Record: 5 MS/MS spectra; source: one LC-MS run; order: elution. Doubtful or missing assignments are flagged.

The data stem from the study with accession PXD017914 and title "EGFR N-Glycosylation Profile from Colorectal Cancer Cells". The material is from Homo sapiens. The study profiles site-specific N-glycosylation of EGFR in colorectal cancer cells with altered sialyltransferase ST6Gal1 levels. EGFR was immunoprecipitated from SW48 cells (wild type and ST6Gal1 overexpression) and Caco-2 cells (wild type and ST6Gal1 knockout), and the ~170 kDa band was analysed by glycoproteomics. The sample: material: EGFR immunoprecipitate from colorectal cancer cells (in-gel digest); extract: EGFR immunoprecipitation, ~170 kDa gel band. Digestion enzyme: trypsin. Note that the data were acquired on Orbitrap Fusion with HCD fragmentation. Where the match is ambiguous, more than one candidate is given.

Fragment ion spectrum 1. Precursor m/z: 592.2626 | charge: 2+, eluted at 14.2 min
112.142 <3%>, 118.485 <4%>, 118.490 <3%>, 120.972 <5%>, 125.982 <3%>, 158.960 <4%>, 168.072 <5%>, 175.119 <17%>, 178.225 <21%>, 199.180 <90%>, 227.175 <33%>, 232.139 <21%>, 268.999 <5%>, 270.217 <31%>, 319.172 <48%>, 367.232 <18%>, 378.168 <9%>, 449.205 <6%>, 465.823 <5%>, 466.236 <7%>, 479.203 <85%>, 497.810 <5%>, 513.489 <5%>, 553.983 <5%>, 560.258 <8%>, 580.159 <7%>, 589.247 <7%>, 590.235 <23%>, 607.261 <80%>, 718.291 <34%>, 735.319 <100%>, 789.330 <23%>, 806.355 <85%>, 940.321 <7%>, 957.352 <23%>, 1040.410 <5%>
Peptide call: IIC[Trioxidation]AQQC[Carbamidomethyl]SGR
Assignment confidence: 90%
Bond coverage: 8 of 9 | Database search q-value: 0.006
Peak annotations:
175.12	y1 +R
232.14	y2 +G
319.17	y3 +S
479.20	y4 +C[Carbamidomethyl]
607.26	y5 +Q
735.32	y6 +Q
806.36	y7 +A
957.35	y8 +C[Trioxidation]
227.18	b2 +II
378.17	b3 +C[Trioxidation]
449.21	b4 +A
589.25	y5-18
590.24	y5-17
718.29	y6-17
789.33	y7-17
940.32	y8-17
199.18	a2

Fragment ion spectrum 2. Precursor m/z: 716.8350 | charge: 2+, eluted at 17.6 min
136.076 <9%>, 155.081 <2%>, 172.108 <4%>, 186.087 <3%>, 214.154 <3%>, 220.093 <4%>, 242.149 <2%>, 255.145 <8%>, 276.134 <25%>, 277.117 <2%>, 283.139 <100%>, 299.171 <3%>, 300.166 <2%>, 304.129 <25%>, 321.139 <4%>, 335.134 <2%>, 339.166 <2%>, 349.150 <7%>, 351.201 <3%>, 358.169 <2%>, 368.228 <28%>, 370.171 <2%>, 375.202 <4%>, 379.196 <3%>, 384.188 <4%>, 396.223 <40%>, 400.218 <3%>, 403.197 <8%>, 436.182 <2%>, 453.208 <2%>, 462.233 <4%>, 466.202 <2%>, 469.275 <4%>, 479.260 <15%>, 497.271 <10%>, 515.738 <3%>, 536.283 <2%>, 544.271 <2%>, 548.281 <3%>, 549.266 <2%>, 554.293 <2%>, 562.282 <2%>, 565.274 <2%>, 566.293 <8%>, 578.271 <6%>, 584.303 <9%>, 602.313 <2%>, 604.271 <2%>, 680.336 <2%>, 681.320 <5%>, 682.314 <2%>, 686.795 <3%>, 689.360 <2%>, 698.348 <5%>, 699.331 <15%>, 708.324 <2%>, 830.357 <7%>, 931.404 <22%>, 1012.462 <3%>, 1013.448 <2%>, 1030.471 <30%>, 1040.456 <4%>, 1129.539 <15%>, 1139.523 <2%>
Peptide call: [Delta:H(2)C(2)]-NYVVTDHGSC[Carbamidomethyl]VR
Assignment confidence: 80%
Lower-ranked matches: none of these 20%
Peak annotations:
578.27	y5
358.17	y6^2+ +H
830.36	y7 +D
931.40	y8 +T
466.20	y8^2+
1030.47	y9 +V
515.74	y9^2+
1129.54	y10 +V
565.27	y10^2+
304.13	b2 +[Delta:H(2)C(2)]-NY
403.20	b3 +V
1012.46	y9-18
1013.45	y9-17
276.13	a2
375.20	a3
708.32	precursor-17^2+
453.21	internal VTDH
136.08	immonium Y

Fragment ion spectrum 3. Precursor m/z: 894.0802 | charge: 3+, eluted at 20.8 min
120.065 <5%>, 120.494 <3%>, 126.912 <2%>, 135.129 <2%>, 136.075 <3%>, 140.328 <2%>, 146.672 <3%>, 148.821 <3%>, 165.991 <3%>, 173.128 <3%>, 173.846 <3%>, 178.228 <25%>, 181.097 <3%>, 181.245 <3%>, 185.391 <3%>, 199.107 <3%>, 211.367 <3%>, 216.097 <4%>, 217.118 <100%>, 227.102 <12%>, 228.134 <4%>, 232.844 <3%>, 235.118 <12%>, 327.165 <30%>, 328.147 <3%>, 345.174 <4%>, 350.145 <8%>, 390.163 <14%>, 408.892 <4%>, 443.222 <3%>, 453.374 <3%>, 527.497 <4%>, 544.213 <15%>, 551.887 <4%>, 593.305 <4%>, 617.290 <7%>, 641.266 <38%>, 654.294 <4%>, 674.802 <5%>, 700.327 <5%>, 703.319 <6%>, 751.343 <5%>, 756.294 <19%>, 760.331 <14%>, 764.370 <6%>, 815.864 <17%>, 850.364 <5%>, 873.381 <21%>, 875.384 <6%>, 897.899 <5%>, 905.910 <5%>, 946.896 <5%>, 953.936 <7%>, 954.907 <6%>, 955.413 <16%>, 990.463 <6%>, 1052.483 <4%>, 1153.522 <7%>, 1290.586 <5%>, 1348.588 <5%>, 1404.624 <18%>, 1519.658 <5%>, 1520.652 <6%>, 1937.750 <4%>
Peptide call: DPHYQDPHSTAVGNPEYLNTVQPT
Assignment confidence: 90%
Bond coverage: 11 of 23 | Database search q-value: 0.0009
Peak annotations:
120.07	y1 +T
217.12	y2 +P
345.17	y3 +Q
350.15	b3 +DPH
641.27	b5 +YQ
756.29	b6 +D
1348.59	b12
674.80	b12^2+
703.32	b13^2+ +G
1519.66	b14 +N
760.33	b14^2+
873.38	b16^2+ +PE
954.91	b17^2+ +Y
199.11	y2-18
327.17	y3-18
328.15	y3-17
216.10	internal NT
227.10	internal PE
228.13	internal LN
235.12	internal PH
390.16	internal PEY
443.22	internal NTVQ
544.21	internal HYQD
593.31	internal PHSTAV
617.29	internal PEYLN
136.08	immonium Y
1520.65	b14 isotope

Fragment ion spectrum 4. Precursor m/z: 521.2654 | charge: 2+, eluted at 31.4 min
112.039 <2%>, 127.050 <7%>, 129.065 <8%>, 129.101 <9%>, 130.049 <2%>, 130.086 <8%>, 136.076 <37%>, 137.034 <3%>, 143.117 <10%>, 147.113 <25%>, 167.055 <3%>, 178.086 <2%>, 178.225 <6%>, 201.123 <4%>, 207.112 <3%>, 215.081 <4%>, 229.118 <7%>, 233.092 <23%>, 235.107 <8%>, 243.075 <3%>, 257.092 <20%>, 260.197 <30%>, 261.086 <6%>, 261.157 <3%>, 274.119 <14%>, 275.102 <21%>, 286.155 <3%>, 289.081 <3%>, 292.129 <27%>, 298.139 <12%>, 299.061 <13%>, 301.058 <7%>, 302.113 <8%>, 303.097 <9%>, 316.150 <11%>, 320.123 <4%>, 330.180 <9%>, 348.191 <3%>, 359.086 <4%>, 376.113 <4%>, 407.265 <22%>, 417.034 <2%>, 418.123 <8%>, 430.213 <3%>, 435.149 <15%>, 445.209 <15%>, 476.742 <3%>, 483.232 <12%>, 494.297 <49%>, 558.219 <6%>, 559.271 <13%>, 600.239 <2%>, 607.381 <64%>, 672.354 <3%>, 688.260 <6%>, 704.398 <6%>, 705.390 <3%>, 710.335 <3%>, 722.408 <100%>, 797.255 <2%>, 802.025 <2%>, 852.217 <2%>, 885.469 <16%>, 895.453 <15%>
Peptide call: [Acetyl]-NYDLSFLK
Assignment confidence: 65%
Lower-ranked matches: none of these 35%
Peak annotations:
147.11	y1 +K
260.20	y2 +L
407.27	y3 +F
494.30	y4 +S
607.38	y5 +L
722.41	y6 +D
885.47	y7 +Y
320.12	b2 +[Acetyl]-NY
435.15	b3 +D
129.10	y1-18
130.09	y1-17
704.40	y6-18
302.11	b2-18
303.10	b2-17
418.12	b3-17
129.07	a1
292.13	a2
201.12	internal LS
207.11	internal SF-28
229.12	internal DL
235.11	internal SF
261.16	internal FL
298.14	internal DLS-18
316.15	internal DLS
330.18	internal LSF-18
348.19	internal LSF
136.08	immonium Y

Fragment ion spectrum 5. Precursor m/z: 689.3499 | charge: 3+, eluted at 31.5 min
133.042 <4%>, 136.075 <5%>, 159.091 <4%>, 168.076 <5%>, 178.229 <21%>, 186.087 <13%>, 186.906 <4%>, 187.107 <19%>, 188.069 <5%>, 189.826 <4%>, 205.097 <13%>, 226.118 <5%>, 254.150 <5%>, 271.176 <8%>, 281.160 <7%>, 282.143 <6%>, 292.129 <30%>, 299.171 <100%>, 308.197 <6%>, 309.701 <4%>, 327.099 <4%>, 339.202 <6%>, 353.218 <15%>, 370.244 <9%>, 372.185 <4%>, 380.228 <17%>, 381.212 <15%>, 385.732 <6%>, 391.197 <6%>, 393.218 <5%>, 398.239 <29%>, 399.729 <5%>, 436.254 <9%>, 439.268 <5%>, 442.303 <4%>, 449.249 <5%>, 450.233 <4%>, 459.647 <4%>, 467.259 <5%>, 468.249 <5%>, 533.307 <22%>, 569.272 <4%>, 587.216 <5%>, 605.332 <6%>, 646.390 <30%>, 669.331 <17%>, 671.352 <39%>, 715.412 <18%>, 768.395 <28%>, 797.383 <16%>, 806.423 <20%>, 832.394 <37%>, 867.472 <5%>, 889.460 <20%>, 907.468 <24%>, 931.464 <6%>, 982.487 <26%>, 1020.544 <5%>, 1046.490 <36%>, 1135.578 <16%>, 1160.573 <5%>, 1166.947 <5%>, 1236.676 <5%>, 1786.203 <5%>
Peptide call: LPQPPIC[Carbamidomethyl]TIDVYM[Dioxidation]IM[Oxidation]VK
Assignment confidence: 80%
Lower-ranked matches: none of these 20%
Peak annotations:
393.22	y3 +M[Oxidation]VK
669.33	y5 +M[Dioxidation]I
832.39	y6 +Y
931.46	y7 +V
1046.49	y8 +D
339.20	b3 +LPQ
436.25	b4 +P
533.31	b5 +P
646.39	b6 +I
806.42	b7 +C[Carbamidomethyl]
907.47	b8 +T
1020.54	b9 +I
1135.58	b10 +D
442.30	y4-64
605.33	y5-64
768.40	y6-64
982.49	y8-64
889.46	b8-18
308.20	internal PPI
569.27	internal PPIC[Carbamidomethyl]T
587.22	internal YM[Dioxidation]IM[Oxidation]
133.04	immonium C(cam)
136.08	immonium Y